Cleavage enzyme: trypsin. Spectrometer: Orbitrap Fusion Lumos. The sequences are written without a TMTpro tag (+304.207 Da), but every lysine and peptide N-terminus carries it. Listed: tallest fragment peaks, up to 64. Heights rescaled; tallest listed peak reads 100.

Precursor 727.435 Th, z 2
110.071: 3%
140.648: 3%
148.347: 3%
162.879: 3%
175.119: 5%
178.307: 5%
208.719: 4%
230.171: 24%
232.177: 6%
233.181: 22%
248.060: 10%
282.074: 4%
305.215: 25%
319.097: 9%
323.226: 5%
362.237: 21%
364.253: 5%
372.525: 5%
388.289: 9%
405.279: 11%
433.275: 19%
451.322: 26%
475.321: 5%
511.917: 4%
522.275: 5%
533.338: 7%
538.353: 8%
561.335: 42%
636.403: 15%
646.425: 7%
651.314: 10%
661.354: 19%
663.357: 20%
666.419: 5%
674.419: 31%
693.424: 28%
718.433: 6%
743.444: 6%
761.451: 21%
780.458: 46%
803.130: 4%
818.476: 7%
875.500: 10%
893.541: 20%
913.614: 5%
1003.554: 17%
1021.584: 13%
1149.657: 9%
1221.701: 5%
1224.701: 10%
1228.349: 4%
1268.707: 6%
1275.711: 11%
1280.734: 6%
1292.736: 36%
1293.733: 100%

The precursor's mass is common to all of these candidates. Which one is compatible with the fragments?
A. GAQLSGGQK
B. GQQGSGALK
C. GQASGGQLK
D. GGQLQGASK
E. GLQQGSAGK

Answer: A, GAQLSGGQK.

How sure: 99%
Fragment assignments: 451.32 y1; 636.40 y3; 693.42 y4; 780.46 y5; 893.54 y6; 362.24 b1; 433.28 b2; 561.34 b3; 674.42 b4; 761.45 b5; 818.48 b6; 875.50 b7; 1003.55 b8; 743.44 b5-H2O; 405.28 a2; 533.34 a3; 646.43 a4; 718.43 precursor-H2O++; 305.22 whole tag